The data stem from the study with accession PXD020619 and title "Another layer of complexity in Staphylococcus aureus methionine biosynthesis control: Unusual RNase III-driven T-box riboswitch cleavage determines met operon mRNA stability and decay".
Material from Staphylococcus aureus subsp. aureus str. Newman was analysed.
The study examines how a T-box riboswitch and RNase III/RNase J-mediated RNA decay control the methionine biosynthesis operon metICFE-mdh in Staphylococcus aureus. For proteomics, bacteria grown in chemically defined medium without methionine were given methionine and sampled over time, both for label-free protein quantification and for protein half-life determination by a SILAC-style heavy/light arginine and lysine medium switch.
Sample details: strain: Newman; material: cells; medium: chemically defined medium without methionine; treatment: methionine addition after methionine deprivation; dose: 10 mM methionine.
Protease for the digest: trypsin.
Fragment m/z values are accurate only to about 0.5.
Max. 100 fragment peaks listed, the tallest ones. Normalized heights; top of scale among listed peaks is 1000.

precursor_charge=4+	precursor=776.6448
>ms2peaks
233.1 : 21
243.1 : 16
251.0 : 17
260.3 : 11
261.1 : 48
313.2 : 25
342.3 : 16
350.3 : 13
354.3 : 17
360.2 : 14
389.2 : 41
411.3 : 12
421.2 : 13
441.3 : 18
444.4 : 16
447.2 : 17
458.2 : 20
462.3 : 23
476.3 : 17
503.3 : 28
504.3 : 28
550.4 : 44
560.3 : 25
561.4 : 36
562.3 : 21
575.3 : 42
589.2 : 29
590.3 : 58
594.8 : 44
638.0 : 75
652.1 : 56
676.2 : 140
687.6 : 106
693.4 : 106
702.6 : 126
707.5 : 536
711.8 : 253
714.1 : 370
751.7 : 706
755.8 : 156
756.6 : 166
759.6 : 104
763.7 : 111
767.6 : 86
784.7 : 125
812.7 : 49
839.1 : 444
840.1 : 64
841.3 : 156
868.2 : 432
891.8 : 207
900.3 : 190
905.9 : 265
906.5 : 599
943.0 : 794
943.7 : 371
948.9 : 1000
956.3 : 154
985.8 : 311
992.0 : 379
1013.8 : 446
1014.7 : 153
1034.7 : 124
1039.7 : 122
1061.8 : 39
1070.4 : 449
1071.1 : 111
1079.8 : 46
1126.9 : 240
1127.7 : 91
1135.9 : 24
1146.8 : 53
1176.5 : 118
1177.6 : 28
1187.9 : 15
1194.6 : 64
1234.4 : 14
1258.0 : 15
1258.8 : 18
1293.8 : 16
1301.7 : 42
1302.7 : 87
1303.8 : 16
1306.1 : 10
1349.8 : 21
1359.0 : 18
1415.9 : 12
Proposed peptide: MEQNSYVIIDETGIHARPATMLVQTASK
Posterior probability: 99%
Modified residues: none | Elemental formula: C133H219N37O44S2 | Share of listed intensity explained: 51% | Bond coverage: 16 of 27 | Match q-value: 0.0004 | Precursor neutral mass: 3102.550 Da | Order taken from the database: M1-E2, P18-K28
Matched peaks: 233.1 -> a(2) | 261.1 -> b(2) | 503.3 -> b(4) | 590.3 -> b(5) | 594.8 -> y(17)+++ | 638.0 -> y(18)+++ | 652.1 -> y(12)++ | 676.2 -> y(19)+++ | 687.6 -> y(13)++ | 714.1 -> y(20)+++ | 751.7 -> y(21)+++ | 755.8 -> y(14)++ | 784.7 -> y(22)+++ | 812.7 -> y(15)++ | 839.1 -> y(23)+++ | 841.3 -> y(16)++ | 868.2 -> y(24)+++ | 891.8 -> y(17)++ | 905.9 -> y(25)+++ | 948.9 -> y(26)+++ | 956.3 -> y(18)++ | 1013.8 -> y(19)++ | 1070.4 -> y(20)++ | 1126.9 -> y(21)++ | 1146.8 -> y(11) | 1176.5 -> b(10)-NH3 or y(22)++ | 1302.7 -> y(12) | 1303.8 -> y(12) M+1